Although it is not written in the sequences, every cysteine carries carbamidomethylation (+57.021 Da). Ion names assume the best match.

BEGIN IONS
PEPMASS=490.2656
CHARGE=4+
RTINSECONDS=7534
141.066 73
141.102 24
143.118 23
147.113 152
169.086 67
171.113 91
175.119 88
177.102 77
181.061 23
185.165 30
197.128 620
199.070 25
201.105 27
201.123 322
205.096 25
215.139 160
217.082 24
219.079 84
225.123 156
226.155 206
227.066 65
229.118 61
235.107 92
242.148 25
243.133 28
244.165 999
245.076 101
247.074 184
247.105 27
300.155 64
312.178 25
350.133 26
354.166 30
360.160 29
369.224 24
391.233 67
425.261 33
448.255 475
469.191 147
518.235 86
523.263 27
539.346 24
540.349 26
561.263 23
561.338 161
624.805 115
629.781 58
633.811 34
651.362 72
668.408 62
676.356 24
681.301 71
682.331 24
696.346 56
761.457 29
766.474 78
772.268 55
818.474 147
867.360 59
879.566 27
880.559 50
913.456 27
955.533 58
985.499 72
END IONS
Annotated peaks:
  147.113 y1 +K
  244.165 y2 +P
  391.233 y3 +F
  448.255 y4 +G
  561.338 y5 +L
  761.457 y7 +SI
  818.474 y8 +G
  955.533 y9 +H
  243.133 b2 +EL
  226.155 y2-H2O
  225.123 b2-H2O
  354.166 b3-H2O
  469.191 b4-H2O
  985.499 b8-H2O
  633.811 b11-H2O^2+
  215.139 a2
  143.118 internal LG-CO
  171.113 internal LG
  177.102 internal GF-CO
  201.123 internal SI
  205.096 internal GF
  217.082 internal ED-CO
  227.066 internal ED-H2O
  242.148 internal LQ
  245.076 internal ED
Putative peptide: ELEDFKLQHGSILGFPK
Estimated probability: 99%
Monoisotopic mass: 1957.0309 Da
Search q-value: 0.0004
Species: Mus musculus
Measured neutral mass: 1957.033 Da

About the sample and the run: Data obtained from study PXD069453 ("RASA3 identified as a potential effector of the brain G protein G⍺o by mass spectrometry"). Origin (species): Mus musculus. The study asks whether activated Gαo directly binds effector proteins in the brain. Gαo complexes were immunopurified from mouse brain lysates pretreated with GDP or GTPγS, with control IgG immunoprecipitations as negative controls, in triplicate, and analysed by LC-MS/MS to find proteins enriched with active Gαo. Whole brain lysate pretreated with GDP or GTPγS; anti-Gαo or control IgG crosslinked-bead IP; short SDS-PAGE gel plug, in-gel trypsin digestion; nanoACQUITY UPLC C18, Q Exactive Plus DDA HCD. Proteins were subjected to digestion with trypsin. Spectra were recorded on Q Exactive Plus using HCD fragmentation.